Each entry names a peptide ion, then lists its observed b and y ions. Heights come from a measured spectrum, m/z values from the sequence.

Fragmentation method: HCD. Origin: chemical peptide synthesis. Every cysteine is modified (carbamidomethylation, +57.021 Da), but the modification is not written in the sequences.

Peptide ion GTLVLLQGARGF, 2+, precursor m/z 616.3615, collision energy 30
159.076 5 b2
166.086 2 y1
223.108 4 y2
272.160 31 b3
371.229 36 b4
374.709 2 y7++
379.209 9 y3
431.251 2 y8++
450.246 7 y4
480.785 3 y9++
484.313 18 b5
507.267 58 y5
597.397 6 b6
635.326 70 y6
748.410 96 y7
861.494 100 y8
960.562 30 y9
1009.615 4 b10
1073.647 5 y10

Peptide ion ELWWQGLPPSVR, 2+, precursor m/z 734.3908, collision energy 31
175.119 6 y1
243.134 8 b2
274.187 2 y2
361.219 2 y3
429.213 14 b3
458.272 6 y4
555.325 100 y5
615.293 3 b4
668.409 8 y6
725.430 63 y7
800.373 2 b6
853.489 45 y8
913.457 2 b7
1039.568 34 y9
1225.648 5 y10

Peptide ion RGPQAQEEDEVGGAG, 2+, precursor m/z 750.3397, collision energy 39
147.076 42 y2
204.098 10 y3
261.119 15 y4
360.188 3 y5
384.193 6 b7++
439.241 39 b4
448.715 4 b8++
506.228 9 b9++
510.278 25 b5
570.749 4 b10++
638.337 42 b6
767.379 33 b7
896.422 25 b8
1011.449 100 b9
1140.492 98 b10
1239.560 7 b11
1296.582 7 b12
1353.603 5 b13

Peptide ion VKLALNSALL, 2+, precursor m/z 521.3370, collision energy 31
132.102 100 y1
228.171 10 b2
245.186 63 y2
363.729 10 b7++
399.248 12 b8++
525.376 10 b5
639.419 8 b6
797.488 99 b8
910.572 45 b9

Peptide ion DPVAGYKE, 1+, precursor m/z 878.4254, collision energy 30
213.087 9 b2
276.155 33 y2
312.155 32 b3
383.193 22 b4
439.219 14 y3
440.214 51 b5
496.240 36 y4
567.277 52 y5
603.277 33 b6
666.346 8 y6
731.372 6 b7
763.398 100 y7

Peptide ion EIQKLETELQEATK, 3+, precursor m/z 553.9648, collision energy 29
147.113 15 y1
243.134 14 b2
248.160 23 y2
288.653 5 y5++
319.198 27 y3
345.195 14 y6++
371.193 7 b3
448.240 48 y4
460.240 3 y8++
486.256 2 b8++
499.287 6 b4
576.299 77 y5
612.372 3 b5
645.351 36 y11++
671.348 3 b11++
689.383 100 y6
709.380 21 y12++
741.414 7 b6
818.425 36 y7
842.462 6 b7
919.473 40 y8
971.504 6 b8
1048.516 15 y9
1161.600 15 y10

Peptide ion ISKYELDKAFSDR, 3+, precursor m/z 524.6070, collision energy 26
175.119 9 y1
201.123 11 b2
298.145 2 y5++
329.218 2 b3
362.193 12 y6++
377.178 10 y3
419.706 4 y7++
476.248 9 y8++
489.269 5 b8++
492.282 3 b4
524.246 31 y4
524.787 19 b9++
540.770 9 y9++
595.283 30 y5
598.322 2 b10++
621.324 4 b5
622.301 50 y10++
686.349 48 y11++
699.351 5 b12++
723.378 4 y6
729.865 100 y12++
734.408 2 b6
838.405 4 y7
849.435 7 b7
951.489 2 y8
977.530 1 b8
1080.532 1 y9
1243.595 2 y10

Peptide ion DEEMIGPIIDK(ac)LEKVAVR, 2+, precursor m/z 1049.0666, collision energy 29
175.119 11 y1
245.077 25 b2
345.224 15 y3
374.119 87 b3
444.293 8 y4
505.160 49 b4
572.388 12 y5
606.869 10 y10++
618.244 16 b5
675.265 4 b6
701.430 10 y6
711.938 61 y12++
740.448 100 y13++
796.990 36 y14++
814.515 4 y7
862.511 18 y15++
927.032 10 y16++
984.620 23 y8
991.553 12 y17++
1099.647 30 y9
1212.731 20 y10
1422.868 45 y12
1479.889 86 y13

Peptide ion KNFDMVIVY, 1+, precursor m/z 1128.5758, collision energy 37
182.081 11 y1
243.145 70 b2
390.214 69 b3
505.241 100 b4
636.281 57 b5
735.349 57 b6
848.433 10 b7